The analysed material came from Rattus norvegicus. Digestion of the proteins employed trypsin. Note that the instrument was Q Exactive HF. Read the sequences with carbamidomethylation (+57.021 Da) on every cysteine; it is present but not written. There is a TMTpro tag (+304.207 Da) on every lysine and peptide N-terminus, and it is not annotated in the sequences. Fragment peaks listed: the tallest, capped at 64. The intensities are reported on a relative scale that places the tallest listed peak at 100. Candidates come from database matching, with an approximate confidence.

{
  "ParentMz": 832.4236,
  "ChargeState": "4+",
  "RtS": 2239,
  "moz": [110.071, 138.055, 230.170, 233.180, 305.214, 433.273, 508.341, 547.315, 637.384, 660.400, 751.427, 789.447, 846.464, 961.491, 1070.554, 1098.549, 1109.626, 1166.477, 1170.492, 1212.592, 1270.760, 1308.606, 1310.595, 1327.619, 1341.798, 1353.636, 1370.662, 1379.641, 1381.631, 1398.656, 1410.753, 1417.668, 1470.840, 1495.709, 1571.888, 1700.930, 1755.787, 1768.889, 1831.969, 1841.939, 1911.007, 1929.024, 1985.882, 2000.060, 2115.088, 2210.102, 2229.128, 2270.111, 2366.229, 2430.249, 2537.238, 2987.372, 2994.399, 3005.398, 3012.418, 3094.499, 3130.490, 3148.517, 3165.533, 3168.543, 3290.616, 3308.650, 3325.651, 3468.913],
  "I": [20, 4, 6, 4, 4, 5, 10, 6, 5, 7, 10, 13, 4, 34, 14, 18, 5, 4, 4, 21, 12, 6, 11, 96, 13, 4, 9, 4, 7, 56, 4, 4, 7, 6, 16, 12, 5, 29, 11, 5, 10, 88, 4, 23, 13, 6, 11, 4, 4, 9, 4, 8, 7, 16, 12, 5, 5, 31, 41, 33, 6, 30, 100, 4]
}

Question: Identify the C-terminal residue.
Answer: Lysine (K).

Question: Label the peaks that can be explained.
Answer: 508.341 y2, 637.384 y3, 751.427 y4, 1270.760 y6, 1341.798 y7, 1470.840 y8, 1571.888 y9, 1700.930 y10, 1831.969 y11, 1929.024 y12, 2000.060 y13, 2115.088 y14, 2229.128 y15, 433.273 b1, 547.315 b2, 660.400 b3, 789.447 b4, 846.464 b5, 961.491 b6, 1098.549 b7, 1212.592 b8, 1327.619 b9, 1398.656 b10, 1495.709 b11, 1755.787 b13, 1985.882 b15, 1911.007 y12-H2O, 1310.595 b9-NH3, 1381.631 b10-NH3, 1070.554 a7, 1370.662 a10, 110.071 H immonium, 305.214 tag ion

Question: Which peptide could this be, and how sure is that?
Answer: QNLEGDHNDAPMETEASKNEGK [very high]